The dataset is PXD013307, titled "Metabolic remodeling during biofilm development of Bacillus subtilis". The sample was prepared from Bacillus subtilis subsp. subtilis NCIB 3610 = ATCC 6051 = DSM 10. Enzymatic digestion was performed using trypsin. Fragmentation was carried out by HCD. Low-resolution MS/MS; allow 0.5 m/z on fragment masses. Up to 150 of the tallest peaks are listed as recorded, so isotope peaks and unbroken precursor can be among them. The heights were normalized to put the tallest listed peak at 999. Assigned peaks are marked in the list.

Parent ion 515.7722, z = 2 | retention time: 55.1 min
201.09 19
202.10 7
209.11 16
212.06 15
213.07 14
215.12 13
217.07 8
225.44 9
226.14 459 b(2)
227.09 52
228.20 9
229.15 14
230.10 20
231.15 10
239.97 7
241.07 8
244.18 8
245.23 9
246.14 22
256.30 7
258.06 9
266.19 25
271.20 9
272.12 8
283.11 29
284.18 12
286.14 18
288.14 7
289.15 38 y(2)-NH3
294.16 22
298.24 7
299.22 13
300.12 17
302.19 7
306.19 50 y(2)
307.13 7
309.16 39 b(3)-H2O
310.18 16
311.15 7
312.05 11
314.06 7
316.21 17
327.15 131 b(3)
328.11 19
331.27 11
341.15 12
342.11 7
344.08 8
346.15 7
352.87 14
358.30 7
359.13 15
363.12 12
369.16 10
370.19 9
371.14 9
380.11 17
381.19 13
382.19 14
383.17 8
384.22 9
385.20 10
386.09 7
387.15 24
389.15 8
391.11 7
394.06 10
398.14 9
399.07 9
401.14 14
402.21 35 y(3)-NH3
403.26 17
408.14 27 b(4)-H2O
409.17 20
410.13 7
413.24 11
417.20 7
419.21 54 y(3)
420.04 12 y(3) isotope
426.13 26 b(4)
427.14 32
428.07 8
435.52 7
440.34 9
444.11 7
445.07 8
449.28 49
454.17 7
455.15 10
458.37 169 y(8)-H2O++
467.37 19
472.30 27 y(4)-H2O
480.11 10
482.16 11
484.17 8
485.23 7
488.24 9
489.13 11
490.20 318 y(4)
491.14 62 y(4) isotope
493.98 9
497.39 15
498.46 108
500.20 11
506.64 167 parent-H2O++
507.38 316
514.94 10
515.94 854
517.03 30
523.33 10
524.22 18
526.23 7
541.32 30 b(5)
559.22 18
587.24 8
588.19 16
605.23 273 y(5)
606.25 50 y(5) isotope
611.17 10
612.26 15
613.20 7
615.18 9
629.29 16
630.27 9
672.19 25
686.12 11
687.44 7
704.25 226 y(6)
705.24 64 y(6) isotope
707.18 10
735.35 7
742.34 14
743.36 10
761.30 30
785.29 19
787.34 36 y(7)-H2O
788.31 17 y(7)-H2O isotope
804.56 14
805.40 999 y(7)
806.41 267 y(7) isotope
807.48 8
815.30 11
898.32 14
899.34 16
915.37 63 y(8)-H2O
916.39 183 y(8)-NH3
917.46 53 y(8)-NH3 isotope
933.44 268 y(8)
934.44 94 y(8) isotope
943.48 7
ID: PQTVDALMR
Assignment confidence: 0.99
Modifications: none
Matched intensity: 60%
From protein: Small ribosomal subunit protein uS10 (rpsJ, P21471)
Protein's organism: Bacillus subtilis
Measured neutral mass: 1029.530 Da
Stretches of unproven order: M8-R9